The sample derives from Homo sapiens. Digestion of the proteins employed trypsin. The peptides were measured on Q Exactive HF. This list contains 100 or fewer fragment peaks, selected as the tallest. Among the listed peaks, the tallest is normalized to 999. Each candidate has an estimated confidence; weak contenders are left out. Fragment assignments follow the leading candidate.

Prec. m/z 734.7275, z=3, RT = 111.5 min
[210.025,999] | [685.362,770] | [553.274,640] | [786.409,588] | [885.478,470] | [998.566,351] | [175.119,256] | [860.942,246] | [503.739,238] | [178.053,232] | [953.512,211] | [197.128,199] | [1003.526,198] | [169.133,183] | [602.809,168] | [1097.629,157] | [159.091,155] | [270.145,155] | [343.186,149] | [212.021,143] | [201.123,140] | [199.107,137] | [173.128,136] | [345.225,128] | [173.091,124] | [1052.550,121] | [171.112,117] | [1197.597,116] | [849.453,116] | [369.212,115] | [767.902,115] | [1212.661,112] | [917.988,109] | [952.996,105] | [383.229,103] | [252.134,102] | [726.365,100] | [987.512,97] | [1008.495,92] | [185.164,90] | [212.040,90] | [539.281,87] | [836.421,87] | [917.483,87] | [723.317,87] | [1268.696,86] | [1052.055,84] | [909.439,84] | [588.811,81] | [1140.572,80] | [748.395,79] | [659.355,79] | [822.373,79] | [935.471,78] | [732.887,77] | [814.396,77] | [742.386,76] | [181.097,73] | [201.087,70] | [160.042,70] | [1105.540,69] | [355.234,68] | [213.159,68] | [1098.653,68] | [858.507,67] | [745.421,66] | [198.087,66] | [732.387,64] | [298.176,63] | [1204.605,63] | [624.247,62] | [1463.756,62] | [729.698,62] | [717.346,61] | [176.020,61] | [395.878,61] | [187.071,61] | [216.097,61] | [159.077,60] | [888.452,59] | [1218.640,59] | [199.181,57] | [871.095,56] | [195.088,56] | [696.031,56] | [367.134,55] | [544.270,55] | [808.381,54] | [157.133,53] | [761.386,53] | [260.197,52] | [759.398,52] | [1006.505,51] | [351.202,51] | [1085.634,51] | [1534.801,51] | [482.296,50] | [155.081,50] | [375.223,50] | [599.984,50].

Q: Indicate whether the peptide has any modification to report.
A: No reportable modification.

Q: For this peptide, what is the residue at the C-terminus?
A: It is arginine (R).

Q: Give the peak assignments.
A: [(155.081, "internal-TA-H2O"), (159.091, "imm(W)"), (169.133, "a2"), (171.112, "internal-VA"), (173.091, "internal-TA"), (173.128, "internal-VT-CO"), (175.119, "y1"), (181.097, "internal-PT-H2O"), (185.164, "internal-VL-CO"), (195.088, "internal-GH"), (197.128, "b2"), (199.107, "internal-PT"), (201.123, "internal-VT"), (213.159, "internal-VL"), (252.134, "internal-PTA-H2O"), (270.145, "internal-PTA"), (298.176, "b3"), (343.186, "y6²⁺"), (345.225, "y3"), (351.202, "b4-H2O"), (367.134, "internal-GGHD"), (369.212, "b4"), (383.229, "internal-PTAI"), (482.296, "b5"), (544.270, "b11-H2O²⁺"), (553.274, "b11²⁺"), (602.809, "b12²⁺"), (659.355, "b13²⁺"), (685.362, "y6"), (732.387, "y14²⁺"), (732.887, "y14²⁺ iso1"), (767.902, "y15²⁺"), (786.409, "y7"), (860.942, "y16²⁺"), (885.478, "y8"), (917.483, "y17²⁺"), (917.988, "y17²⁺ iso1"), (952.996, "y18²⁺"), (998.566, "y9"), (1003.526, "y19²⁺"), (1052.055, "y20²⁺"), (1052.550, "y20²⁺ iso1"), (1097.629, "y10"), (1105.540, "b11"), (1204.605, "b12"), (1212.661, "y11"), (1463.756, "y14"), (1534.801, "y15")]

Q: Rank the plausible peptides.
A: {"VPTAIWAGGHDVLVTPQDVAR": 0.99}

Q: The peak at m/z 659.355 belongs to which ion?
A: m/z 659.355 = b13²⁺; the first 13 residues (VPTAIWAGGHDVL), charge 2+.

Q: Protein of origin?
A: Lipase member N (LIPN, Q5VXI9), residues 334 to 354.